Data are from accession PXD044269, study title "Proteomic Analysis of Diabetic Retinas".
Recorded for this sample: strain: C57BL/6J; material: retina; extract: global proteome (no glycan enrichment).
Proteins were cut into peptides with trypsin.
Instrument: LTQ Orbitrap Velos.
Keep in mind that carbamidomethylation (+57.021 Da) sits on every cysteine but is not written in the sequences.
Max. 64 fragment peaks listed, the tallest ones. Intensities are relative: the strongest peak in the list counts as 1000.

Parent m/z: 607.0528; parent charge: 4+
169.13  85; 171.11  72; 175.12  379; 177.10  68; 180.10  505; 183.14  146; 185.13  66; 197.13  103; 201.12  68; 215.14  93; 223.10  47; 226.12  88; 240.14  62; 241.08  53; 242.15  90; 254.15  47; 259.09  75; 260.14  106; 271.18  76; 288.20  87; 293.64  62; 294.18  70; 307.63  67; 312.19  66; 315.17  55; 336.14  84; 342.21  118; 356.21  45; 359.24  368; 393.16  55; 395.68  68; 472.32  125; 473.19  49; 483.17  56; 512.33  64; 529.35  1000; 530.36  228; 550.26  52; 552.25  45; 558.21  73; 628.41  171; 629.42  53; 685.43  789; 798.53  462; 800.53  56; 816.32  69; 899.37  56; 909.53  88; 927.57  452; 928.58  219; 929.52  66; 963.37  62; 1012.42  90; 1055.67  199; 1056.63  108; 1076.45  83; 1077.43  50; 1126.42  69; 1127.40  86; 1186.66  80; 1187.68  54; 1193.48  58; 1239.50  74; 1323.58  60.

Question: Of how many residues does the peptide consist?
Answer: The peptide is 21 residues long.

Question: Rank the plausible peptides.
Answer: LM(ox)ESHGFEEYMKELGVGLALR
Probability: 0.95
Competing matches: LMESHGFEEYM(ox)KELGVGLALR (0.05)
The site of the modification is ambiguous.

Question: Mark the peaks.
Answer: 529.35 -> y_5 | 685.43 -> y_7 | 798.53 -> y_8 | 927.57 -> y_9 | 175.12 -> y_1 | 359.24 -> y_3 | 1055.67 -> y_10 | 628.41 -> y_6 | 472.32 -> y_4 | 342.21 -> y_3-NH3 | 260.14 -> internal-MK | 197.13 -> b_2-CH4SO | 242.15 -> internal-GLA | 288.20 -> y_2 | 1076.45 -> b_9 | 271.18 -> y_2-NH3 | 259.09 -> internal-EE | 1239.50 -> b_10 | 171.11 -> internal-LG | 307.63 -> b_5²⁺ | 185.13 -> internal-LA | 512.33 -> y_5-NH3 | 241.08 -> internal-EE-H2O | 550.26 -> b_5-CH4SO | 552.25 -> internal-EYMK

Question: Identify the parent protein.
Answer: Fatty acid-binding protein 5 (Fabp5, Q05816), residues 13 to 33.

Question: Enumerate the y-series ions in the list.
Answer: y1, y2, y3, y4, y5, y6, y7, y8, y9 and y10.

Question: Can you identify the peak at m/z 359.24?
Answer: The ion observed at m/z 359.24 is y_3. It represents the last 3 residues (ALR), charge 1+.

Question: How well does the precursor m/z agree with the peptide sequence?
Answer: The calculated m/z is 607.0527, so the error is +0.1 ppm.